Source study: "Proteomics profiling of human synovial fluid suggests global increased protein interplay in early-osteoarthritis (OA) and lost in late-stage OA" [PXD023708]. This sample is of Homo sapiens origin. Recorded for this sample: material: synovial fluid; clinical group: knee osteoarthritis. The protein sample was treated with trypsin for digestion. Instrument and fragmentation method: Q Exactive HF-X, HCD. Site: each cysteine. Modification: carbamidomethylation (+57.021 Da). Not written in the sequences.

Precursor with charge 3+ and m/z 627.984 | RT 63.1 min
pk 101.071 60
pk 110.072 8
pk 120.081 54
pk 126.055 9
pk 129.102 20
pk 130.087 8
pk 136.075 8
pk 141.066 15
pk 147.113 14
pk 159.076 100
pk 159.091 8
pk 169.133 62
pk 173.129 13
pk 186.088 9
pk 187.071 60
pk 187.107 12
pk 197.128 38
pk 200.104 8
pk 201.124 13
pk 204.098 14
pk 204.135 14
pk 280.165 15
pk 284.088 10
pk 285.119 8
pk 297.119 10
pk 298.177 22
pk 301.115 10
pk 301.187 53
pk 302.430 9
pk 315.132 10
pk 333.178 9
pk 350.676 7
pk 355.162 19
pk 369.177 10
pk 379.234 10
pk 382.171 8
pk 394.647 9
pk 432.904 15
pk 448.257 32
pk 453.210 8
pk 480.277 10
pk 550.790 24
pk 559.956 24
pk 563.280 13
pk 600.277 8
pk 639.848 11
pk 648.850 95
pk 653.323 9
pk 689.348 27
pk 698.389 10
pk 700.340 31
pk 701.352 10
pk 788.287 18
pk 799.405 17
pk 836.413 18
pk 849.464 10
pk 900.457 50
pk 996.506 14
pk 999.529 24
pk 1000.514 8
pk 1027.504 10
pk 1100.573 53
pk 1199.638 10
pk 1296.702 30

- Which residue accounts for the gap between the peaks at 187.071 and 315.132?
  It works out to 128.061, which fits glutamine (Q) (residue mass 128.059).

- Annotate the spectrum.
  y1 at 147.113 | y2 at 204.135 | y3 at 301.187 | y4 at 448.257 | y5 at 563.280 | y6 at 700.340 | y6++ at 350.676 | y7 at 799.405 | y8 at 900.457 | y9 at 999.529 | y10 at 1100.573 | y10++ at 550.790 | y11 at 1199.638 | y12 at 1296.702 | y12++ at 648.850 | y13++ at 698.389 | b2 at 187.071 | b3 at 315.132 | y1-H2O at 129.102 | y1-NH3 at 130.087 | y2-NH3 at 187.107 | y12-H2O++ at 639.848 | b3-H2O at 297.119 | a2 at 159.076 | int. VP-CO at 169.133 | int. VT-CO at 173.129 | int. QG at 186.088 | int. VP at 197.128 | int. AQ at 200.104 | int. VT at 201.124 | int. PVT-H2O at 280.165 | int. PVT at 298.177 | int. QGD at 301.115 | int. GDVP at 369.177 | int. TVHD at 453.210 | Imm-Q at 101.071 | Imm-H at 110.072 | Imm-F at 120.081

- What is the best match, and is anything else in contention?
  DAQGDVPVTVTVHDFPGK (0.99)

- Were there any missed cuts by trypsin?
  No site was missed.

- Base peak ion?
  The identity of the m/z 159.076 peak is a2: the first 2 residues (DA), charge 1+, minus CO.

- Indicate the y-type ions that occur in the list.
  y1, y2, y3, y4, y5, y6, y7, y8, y9, y10, y11, y12 and y13.

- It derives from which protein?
  Complement C3 (C3, P01024), residues 48 to 65.